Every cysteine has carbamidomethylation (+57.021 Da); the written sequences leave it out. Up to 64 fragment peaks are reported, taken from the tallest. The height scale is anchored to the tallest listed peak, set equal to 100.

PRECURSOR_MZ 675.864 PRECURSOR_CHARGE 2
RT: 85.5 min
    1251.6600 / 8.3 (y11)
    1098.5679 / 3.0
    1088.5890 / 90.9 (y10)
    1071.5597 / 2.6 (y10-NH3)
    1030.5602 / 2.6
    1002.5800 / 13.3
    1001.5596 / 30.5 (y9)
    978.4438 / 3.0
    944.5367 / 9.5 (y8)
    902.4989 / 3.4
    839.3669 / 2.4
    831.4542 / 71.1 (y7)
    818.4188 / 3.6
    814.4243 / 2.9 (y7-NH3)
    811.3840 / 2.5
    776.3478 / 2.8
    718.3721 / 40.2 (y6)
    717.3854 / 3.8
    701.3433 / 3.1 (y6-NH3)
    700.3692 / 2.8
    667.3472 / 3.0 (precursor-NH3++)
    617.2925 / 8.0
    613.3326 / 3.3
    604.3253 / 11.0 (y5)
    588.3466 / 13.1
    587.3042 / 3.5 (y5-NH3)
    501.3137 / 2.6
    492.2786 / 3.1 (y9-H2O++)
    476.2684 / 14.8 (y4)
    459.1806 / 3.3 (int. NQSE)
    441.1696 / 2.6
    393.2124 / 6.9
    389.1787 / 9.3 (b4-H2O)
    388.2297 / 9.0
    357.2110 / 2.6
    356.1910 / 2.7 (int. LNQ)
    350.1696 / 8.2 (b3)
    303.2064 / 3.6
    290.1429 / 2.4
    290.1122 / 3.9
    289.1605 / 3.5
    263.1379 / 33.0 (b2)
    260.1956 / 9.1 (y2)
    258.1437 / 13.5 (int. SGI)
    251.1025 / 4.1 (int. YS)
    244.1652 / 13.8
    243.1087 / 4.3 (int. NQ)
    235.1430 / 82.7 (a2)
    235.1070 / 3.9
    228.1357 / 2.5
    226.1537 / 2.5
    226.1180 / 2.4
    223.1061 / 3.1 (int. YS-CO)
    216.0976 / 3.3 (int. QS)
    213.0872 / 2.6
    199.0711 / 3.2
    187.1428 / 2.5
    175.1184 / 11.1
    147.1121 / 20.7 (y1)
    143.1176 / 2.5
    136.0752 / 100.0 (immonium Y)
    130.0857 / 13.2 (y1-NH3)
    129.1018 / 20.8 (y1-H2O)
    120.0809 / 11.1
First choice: VYSGILNQSEIK
Match confidence: very high
Modified residues: none | Formula: C60H99N15O20 | Calculated mass: 1349.7191 Da | Intensity explained: 79% | Bonds covered: 10 of 11 | Protein: Coagulation factor XI (F11, P03951) | Residues: 444-455 | Species: Homo sapiens

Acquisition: Material from Homo sapiens was analysed. Experimental condition: material: conditioned medium (secretome); treatment: normoxia (21% oxygen); time: 24 h; medium: serum-free DMEM; method: SILAC (heavy R10/K8 and light R0/K0, mixed 1:1); silac mix: bone tropic heavy, parental light. The protease here was trypsin. Fragmentation was done with HCD.